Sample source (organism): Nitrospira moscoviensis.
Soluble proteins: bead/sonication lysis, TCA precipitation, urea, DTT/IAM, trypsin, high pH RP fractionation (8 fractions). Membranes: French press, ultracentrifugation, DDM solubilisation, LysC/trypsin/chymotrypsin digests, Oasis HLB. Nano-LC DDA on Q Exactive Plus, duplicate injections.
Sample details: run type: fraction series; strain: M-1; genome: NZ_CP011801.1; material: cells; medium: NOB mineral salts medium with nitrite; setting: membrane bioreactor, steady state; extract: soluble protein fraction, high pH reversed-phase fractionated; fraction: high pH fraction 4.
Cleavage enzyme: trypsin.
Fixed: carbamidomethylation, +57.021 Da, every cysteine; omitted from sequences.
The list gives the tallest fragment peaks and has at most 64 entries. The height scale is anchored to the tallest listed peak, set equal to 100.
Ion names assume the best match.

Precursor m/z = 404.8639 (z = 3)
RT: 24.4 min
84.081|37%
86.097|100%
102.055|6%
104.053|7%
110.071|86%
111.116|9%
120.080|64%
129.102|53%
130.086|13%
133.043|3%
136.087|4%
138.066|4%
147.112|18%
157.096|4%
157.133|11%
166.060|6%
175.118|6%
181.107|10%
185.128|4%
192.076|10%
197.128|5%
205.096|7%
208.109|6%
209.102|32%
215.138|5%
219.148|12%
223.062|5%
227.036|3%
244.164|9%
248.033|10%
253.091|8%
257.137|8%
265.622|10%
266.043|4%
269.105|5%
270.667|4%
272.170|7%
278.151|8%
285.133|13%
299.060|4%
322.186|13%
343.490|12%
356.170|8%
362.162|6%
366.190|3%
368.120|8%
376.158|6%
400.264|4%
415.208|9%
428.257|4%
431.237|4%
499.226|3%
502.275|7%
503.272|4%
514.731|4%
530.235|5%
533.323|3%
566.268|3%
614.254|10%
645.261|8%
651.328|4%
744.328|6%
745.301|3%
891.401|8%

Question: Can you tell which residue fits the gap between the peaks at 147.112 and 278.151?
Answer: Difference 131.039, in line with methionine (M) (residue mass 131.040).

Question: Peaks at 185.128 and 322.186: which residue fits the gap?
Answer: Difference 137.058, in line with histidine (H) (residue mass 137.059).

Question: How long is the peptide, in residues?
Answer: Length: 10 residues.

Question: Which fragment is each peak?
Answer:
  86.097 imm L/I
  110.071 imm H
  120.080 imm F
  129.102 y1-H2O
  84.081 imm K-NH3
  209.102 int(AH)
  147.112 y1
  322.186 b3
  130.086 y1-NH3
  285.133 int(HF)
  343.490 y8 3+
  157.133 a2
  181.107 int(AH-CO)
  265.622 y4 2+
  415.208 y3
  257.137 int(HF-CO)
  891.401 y7
  278.151 y2
  356.170 int(AHF)
  368.120 int(DDH)
  645.261 y5
  253.091 int(DH)
  104.053 imm M
  208.109 y3 2+
  744.328 y6
  269.105 int(HM)
  530.235 y4
  185.128 b2
  514.731 y8 2+
  499.226 int(HFVD)

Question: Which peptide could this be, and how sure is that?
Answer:
- LAHFVDDHMK [firm, 99%]